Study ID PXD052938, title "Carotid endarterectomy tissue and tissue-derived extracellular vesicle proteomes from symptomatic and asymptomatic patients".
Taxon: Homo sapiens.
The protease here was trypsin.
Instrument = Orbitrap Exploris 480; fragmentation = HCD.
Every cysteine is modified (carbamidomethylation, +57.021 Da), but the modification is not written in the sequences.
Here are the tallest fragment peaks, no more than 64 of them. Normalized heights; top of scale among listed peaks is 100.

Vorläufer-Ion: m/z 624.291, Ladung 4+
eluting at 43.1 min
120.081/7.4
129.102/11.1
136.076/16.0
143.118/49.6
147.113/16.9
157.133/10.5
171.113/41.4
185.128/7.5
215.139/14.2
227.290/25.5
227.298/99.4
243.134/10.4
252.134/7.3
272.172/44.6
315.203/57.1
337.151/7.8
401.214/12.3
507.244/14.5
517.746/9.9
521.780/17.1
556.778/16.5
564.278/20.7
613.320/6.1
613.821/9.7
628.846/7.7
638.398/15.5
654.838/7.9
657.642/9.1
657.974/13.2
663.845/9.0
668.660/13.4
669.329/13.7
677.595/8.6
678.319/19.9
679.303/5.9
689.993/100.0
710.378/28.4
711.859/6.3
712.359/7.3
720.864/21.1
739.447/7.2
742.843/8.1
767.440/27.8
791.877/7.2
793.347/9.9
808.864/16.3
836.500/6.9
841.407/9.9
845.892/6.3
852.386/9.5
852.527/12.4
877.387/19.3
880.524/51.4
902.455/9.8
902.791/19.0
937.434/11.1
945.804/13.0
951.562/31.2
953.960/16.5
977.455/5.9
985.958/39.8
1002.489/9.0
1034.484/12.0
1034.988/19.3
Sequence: DQTIRFDHVITNM[Oxidation]NN[Deamidated]NYEPR, probability 25%; alternatively DQTIRFDHVITNM[Oxidation]NNN[Deamidated]YEPR, probability 15%; alternatively none of these, probability 60%
Ion assignments (first sequence):
120.081/7.4 immonium F
129.102/11.1 unknown
136.076/16.0 immonium Y
143.118/49.6 unknown
147.113/16.9 unknown
157.133/10.5 unknown
171.113/41.4 unknown
185.128/7.5 unknown
215.139/14.2 unknown
227.290/25.5 unknown
227.298/99.4 unknown
243.134/10.4 unknown
252.134/7.3 unknown
272.172/44.6 y2
315.203/57.1 unknown
337.151/7.8 unknown
401.214/12.3 y3
507.244/14.5 b8^2
517.746/9.9 unknown
521.780/17.1 unknown
556.778/16.5 b9^2
564.278/20.7 y4
613.320/6.1 b10^2
613.821/9.7 unknown
628.846/7.7 unknown
638.398/15.5 unknown
654.838/7.9 b11-H2O^2
657.642/9.1 unknown
657.974/13.2 unknown
663.845/9.0 b11^2
668.660/13.4 unknown
669.329/13.7 unknown
677.595/8.6 unknown
678.319/19.9 y5
679.303/5.9 unknown
689.993/100.0 unknown
710.378/28.4 unknown
711.859/6.3 b12-H2O^2
712.359/7.3 b12-NH3^2
720.864/21.1 b12^2
739.447/7.2 unknown
742.843/8.1 unknown
767.440/27.8 unknown
791.877/7.2 unknown
793.347/9.9 y6
808.864/16.3 unknown
836.500/6.9 unknown
841.407/9.9 unknown
845.892/6.3 unknown
852.386/9.5 unknown
852.527/12.4 unknown
877.387/19.3 unknown
880.524/51.4 unknown
902.455/9.8 unknown
902.791/19.0 unknown
937.434/11.1 unknown
945.804/13.0 unknown
951.562/31.2 unknown
953.960/16.5 unknown
977.455/5.9 unknown
985.958/39.8 unknown
1002.489/9.0 unknown
1034.484/12.0 unknown
1034.988/19.3 unknown